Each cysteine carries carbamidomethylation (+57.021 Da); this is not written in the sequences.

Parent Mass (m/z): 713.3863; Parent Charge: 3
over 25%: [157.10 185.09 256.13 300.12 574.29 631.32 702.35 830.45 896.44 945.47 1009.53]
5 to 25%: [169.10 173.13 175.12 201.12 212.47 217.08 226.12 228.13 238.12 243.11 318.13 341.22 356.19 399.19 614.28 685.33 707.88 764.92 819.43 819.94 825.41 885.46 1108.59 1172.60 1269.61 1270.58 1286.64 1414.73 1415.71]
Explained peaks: 175.12 (y1+), 574.29 (y5+), 631.32 (y6+), 702.35 (y7+), 830.45 (y8+), 945.47 (y9+), 1172.60 (y11+), 1286.64 (y12+), 1414.73 (y13+), 707.88 (y13++), 885.46 (y16++), 185.09 (b2+), 256.13 (b3+), 614.28 (y6-NH3+), 685.33 (y7-NH3+), 1269.61 (y12-NH3+), 819.43 (y15-H2O++), 819.94 (y15-NH3++), 238.12 (b3-H2O+), 157.10 (a2+), 228.13 (a3+), 169.10 (int PA), 226.12 (int AGP), 243.11 (int NQ), 356.19 (int INQ)
Suggested sequence: SPAINQLKNNIDKAGPTNSR (prob. 0.90)
Modified residues: none
Chemical formula: C89H152N30O31
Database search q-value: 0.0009
Precursor neutral mass: 2137.137 Da
Stretches of unproven order: S1-P2, N5-L7, N10-I11, P16-S19

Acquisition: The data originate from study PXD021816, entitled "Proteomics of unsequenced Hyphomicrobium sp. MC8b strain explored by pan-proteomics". The material is from Hyphomicrobium sp. MC8b. Recorded for this sample: strain: MC8b; material: cells; medium: mineral minimal medium; time: exponential phase; genome: PRJEB40967. enzyme=trypsin. Acquired on Q Exactive HF.